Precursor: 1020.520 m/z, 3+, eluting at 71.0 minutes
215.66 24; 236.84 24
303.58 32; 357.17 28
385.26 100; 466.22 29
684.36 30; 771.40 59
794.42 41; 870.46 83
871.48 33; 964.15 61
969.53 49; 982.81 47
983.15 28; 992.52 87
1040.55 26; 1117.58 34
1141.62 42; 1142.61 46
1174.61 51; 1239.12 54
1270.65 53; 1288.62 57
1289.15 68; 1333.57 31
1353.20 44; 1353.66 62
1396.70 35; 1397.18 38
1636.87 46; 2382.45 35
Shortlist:
1. IGPSEVENALM[+15.9949]EHPAVVETAVVSSPDPIR (confidence 99%)
Modified residues: oxidation on M11 | Chemical formula: C132H215N35O46S | Matched intensity: 59% | Cleavages seen: 14 of 28 | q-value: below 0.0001 | Measured neutral mass: 3058.538 Da | Residues whose order the peaks leave open: I1-P3, E5-V6, A9-H13, P14-V17, S24-D26, P27-R29
Peaks accounted for: y3 385.26, b10-H2O 992.52, y8 870.46, y7 771.40, y23 2+ 1239.12, y12 1270.65, y22 2+ 1174.61, y9 969.53, y16 1636.87, y11 isotope 1142.61, y25 2+ 1353.20, y11 1141.62, y26 2+ 1396.70, y21 2+ 1117.58, y6 684.36, b5-H2O 466.22, y10 1040.55

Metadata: Sample organism: Bos taurus. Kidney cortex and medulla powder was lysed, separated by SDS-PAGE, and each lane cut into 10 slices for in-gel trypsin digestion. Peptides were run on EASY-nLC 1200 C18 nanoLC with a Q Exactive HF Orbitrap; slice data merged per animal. Sample conditions: strain: German Holstein; material: kidney cortex and medulla; medium: total mixed ration, 15% crude protein. Digestion enzyme: trypsin. Recorded on Q Exactive HF.